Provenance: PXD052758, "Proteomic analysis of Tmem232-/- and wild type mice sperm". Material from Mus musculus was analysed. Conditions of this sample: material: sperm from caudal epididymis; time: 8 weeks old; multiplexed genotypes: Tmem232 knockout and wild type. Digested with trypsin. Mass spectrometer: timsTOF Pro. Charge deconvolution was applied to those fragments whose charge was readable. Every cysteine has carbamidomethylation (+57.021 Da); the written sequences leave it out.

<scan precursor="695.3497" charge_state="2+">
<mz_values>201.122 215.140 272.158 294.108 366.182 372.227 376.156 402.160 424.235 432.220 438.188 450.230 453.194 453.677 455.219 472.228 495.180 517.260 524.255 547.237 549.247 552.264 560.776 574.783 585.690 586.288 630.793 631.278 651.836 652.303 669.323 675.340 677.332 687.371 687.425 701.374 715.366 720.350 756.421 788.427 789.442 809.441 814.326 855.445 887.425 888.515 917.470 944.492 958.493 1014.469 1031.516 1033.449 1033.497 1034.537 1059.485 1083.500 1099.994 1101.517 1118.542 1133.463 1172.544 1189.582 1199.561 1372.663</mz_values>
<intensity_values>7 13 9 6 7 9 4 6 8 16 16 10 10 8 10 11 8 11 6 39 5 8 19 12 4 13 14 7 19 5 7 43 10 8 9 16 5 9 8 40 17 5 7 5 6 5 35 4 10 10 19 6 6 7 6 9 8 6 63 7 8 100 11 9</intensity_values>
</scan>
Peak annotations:
432.22 y(4)
547.24 y(5)
675.34 y(6)
788.43 y(7)
917.47 y(8)
1031.52 y(9)
1118.54 y(10)
1189.58 y(11)
651.84 y(12)^2+
201.12 b(2)
272.16 b(3)
715.37 b(7)
958.49 b(9)
450.23 y(8)-H2O^2+
1014.47 y(9)-NH3
1101.52 y(10)-NH3
1172.54 y(11)-NH3
586.29 y(11)-H2O^2+
455.22 b(5)-H2O
687.37 a(7)
402.16 ASNE internal
Proposed peptide: SLASNELKDEGAR
Conf.: 99%
Could also be: nothing close
PTMs: none; Formula: C56H96N18O23; Precursor error: -3.4 ppm; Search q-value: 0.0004; Species: Mus musculus; Peptide ends: one end was not made by the enzyme